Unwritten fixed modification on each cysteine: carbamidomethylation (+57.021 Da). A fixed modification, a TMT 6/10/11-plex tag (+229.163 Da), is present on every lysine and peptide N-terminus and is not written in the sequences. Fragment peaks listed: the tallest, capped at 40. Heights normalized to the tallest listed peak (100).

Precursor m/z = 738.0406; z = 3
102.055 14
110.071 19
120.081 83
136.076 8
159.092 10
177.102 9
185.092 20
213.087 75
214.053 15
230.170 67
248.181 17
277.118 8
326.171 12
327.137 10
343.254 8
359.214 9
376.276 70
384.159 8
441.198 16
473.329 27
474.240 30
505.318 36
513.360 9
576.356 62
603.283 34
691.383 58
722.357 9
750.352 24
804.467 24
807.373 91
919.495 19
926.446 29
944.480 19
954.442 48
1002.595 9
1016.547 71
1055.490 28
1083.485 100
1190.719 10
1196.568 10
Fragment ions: 102.055 -> E immonium, 120.081 -> F immonium, 185.092 -> internal-PD-CO, 213.087 -> internal-PD, 230.170 -> cleaved tag, 277.118 -> internal-EF, 326.171 -> internal-IPD, 359.214 -> b1, 376.276 -> y1, 441.198 -> internal-PDID, 474.240 -> b2, 505.318 -> y2, 576.356 -> y3, 603.283 -> b3, 691.383 -> y4, 722.357 -> a4, 750.352 -> b4, 804.467 -> y5, 807.373 -> b5, 919.495 -> y6, 926.446 -> a6, 954.442 -> b6, 1016.547 -> y7, 1055.490 -> a7, 1083.485 -> b7, 1196.568 -> b8
Ranked matches:
1) EDEFGFEIPDIDAEK: 99%
PTMs: only the fixed ones | Formula: C94[13C]8H152N18[15N]2O34 | Theoretical neutral mass: 2211.0989 Da | Precursor error: +0.5 ppm | Explained intensity: 85% | Bonds covered: 14 of 14 | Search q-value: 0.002 | Protein: Acyl carrier protein, mitochondrial (NDUFAB1, O14561) | Location: 123-137 | Termini: one end was not made by the enzyme | Order not shown by the fragments: none

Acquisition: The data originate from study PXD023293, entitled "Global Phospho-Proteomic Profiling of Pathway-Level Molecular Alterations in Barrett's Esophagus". The sample derives from Homo sapiens. Sample conditions: material: esophageal biopsy; multiplexed: Barrett's esophagus, paired adjacent normal and non-Barrett's control biopsies. Proteins were subjected to digestion with trypsin. The mass spectrometer used for acquisition was Q Exactive HF-X. The software merged each recognised isotope cluster into one peak at charge 1.